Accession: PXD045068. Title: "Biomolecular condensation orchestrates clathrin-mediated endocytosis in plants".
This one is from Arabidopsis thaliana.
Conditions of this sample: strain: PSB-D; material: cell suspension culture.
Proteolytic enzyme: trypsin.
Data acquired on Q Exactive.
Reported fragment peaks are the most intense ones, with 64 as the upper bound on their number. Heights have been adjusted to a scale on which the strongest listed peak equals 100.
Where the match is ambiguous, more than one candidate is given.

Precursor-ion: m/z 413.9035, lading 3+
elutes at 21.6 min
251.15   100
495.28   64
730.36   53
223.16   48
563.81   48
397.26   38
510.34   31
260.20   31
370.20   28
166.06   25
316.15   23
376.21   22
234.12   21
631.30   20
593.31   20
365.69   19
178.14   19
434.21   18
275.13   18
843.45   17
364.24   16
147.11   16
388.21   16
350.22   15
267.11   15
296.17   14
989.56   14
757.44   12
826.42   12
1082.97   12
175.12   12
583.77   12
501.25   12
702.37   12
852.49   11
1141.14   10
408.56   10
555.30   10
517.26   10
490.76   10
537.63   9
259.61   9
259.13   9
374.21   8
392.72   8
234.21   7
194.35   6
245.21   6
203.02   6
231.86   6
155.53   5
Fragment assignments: 147.11 y1 +K; 260.20 y2 +L; 397.26 y3 +H; 510.34 y4 +I; 852.49 y7 +ENV; 989.56 y8 +H; 495.28 y8(2+); 563.81 y9(2+) +H; 376.21 y9(3+); 251.15 b2 +LH; 388.21 b3 +H; 517.26 b4 +E; 259.13 b4(2+); 631.30 b5 +N; 316.15 b5(2+); 730.36 b6 +V; 365.69 b6(2+); 843.45 b7 +I; 490.76 b8(2+) +H; 555.30 y9-17(2+); 370.20 b3-18; 826.42 b7-17; 223.16 a2; 702.37 a6; 267.11 int HE; 275.13 int HH; 364.24 int IHL
Assignment: LHHENVIHLK
Confidence in the match: 99%
Runners-up: none in contention
Modified residues: none
Formula: C56H90N18O14
Share of listed intensity explained: 72%
Bond coverage: 9 of 9
Measured neutral mass: 1238.689 Da